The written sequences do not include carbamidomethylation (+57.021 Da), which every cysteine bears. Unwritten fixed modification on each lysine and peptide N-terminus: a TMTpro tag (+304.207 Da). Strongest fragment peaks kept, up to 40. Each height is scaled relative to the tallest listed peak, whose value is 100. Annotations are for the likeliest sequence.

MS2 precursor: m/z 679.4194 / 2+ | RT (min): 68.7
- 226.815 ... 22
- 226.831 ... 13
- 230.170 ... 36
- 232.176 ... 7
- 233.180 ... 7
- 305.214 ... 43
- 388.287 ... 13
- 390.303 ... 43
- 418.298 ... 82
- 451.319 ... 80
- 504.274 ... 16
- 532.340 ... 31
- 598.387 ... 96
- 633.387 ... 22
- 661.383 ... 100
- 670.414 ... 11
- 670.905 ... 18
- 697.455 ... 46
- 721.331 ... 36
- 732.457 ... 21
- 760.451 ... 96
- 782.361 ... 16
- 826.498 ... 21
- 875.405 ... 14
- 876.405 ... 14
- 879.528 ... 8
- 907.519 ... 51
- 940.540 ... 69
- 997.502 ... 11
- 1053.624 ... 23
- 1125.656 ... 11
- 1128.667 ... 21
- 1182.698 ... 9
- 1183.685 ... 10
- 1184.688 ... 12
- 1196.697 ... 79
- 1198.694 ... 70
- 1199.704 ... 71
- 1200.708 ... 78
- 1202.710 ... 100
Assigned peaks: tag ion at 305.214, y1 at 451.319, b3 at 532.340, y2 at 598.387, a4 at 633.387, b4 at 661.383, precursor-H2O²⁺ at 670.414, precursor-NH3²⁺ at 670.905, y3 at 697.455, a5 at 732.457, b5 at 760.451, y4 at 826.498, a6 at 879.528, b6 at 907.519
Top candidate: GAVEVFK (prob. 85%)
Mods: only the fixed ones | Chemical formula: C51[13C]14H106N10[15N]4O16 | Theoretical neutral mass: 1356.8262 Da | Error: -1.5 ppm | Cleavages seen: 4 of 6 | Species: Bdellovibrio bacteriovorus | Neutral mass: 1356.824 Da
Further peaks fit a co-eluting peptide: DGEDPGYTLYDLSER (3+), giving y4 at 504.274, b4 at 721.331, y6 at 782.361, b6 at 875.405

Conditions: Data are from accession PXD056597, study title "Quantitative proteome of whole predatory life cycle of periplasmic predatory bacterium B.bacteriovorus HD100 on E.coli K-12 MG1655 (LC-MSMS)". Source species: Bdellovibrio bacteriovorus HD100. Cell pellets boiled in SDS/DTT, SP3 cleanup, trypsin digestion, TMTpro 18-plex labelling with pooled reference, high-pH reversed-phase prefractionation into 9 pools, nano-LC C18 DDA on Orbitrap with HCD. Experimental condition: strain: HD100 and K-12 MG1655; material: cell pellet; genotype: wild type; medium: Ca/HEPES buffer. enzyme=trypsin. Spectra from Orbitrap Fusion Lumos.